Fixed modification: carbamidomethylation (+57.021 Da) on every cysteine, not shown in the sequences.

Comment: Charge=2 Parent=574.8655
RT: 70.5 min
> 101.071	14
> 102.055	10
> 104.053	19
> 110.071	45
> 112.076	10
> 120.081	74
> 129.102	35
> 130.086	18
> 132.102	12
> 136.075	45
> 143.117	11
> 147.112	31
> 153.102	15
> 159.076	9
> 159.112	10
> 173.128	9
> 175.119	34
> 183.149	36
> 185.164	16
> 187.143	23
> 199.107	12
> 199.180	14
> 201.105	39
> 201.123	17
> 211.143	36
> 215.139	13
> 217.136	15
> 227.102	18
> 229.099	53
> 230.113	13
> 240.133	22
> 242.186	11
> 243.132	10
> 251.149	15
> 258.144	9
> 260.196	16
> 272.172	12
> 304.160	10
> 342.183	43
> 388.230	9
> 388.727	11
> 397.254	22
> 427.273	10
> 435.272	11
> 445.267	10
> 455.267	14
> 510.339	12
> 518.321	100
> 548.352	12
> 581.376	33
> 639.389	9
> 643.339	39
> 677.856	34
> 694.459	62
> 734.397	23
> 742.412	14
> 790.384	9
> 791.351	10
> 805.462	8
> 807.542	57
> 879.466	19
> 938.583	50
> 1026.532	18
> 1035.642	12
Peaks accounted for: 147.112: y1, 260.196: y2, 397.254: y3, 510.339: y4, 581.376: y5, 694.459: y6, 807.542: y7, 938.583: y8, 1035.642: y9, 518.321: y9 2+, 211.143: b2, 342.183: b3, 455.267: b4, 639.389: b6, 445.267: b8 2+, 129.102: y1-H2O, 130.086: y1-NH3, 242.186: y2-H2O, 183.149: a2, 427.273: a4, 201.105: int PM-CO, 229.099: int PM, 251.149: int LH, 435.272: int LALH, 104.053: immonium M, 110.071: immonium H
Suggested sequence: LPMILALHLK
ID confidence: confident
PTMs: none
Precursor error: +1.2 ppm
Explained intensity: 55%
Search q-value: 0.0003
Residues whose order the peaks leave open: none
Likely interfering peptide: ASVITQVFHVPLEER, charge 3, m/z 575.65; its peaks: 159.076: b2, 175.119: y1, 258.144: b3, 304.160: y2, 643.339: y5, 742.412: y6, 879.466: y7, 1026.532: y8

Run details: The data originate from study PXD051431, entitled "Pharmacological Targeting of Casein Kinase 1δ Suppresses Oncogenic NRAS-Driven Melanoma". Derived from Homo sapiens. The sample: material: cells; treatment: bait: FLAG-S-USP46; extract: tandem affinity purification (anti-FLAG then S-protein). Cleavage enzyme: trypsin. The peptide ions were fragmented by HCD; the mass spectrometer was Q Exactive.